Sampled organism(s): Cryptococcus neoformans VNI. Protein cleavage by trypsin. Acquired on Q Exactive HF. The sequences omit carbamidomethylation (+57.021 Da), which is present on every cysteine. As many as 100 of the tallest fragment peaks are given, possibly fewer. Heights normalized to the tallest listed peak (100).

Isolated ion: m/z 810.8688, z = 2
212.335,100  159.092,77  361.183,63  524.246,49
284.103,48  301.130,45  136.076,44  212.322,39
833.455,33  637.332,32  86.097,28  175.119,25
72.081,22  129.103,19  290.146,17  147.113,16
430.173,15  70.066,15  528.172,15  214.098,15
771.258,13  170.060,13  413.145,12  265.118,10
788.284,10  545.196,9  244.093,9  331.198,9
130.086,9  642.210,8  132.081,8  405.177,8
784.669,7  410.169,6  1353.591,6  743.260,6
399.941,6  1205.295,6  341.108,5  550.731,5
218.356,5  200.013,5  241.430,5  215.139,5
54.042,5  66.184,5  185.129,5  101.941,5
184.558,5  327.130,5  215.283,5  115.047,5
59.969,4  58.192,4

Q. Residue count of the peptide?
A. It has 13 residues.

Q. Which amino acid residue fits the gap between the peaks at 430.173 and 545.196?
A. The step is 115.023; aspartate (D) has residue mass 115.027 and matches it.

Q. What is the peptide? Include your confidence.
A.
- WNEDNEPVLYADR	very high, 99%

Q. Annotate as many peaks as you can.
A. 70.066 = imm P; 72.081 = imm V; 86.097 = imm L/I; 136.076 = imm Y; 159.092 = imm W; 175.119 = y1; 244.093 = int. NE; 284.103 = b2-NH3; 290.146 = y2; 301.130 = b2; 361.183 = y3; 413.145 = b3-NH3; 430.173 = b3; 524.246 = y4; 528.172 = b4-NH3; 545.196 = b4; 637.332 = y5; 642.210 = b5-NH3; 771.258 = b6-NH3; 788.284 = b6; 833.455 = y7

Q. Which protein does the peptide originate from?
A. alpha-1,2-Mannosidase (CNAG_03240, J9VSV0), residues 635 to 647.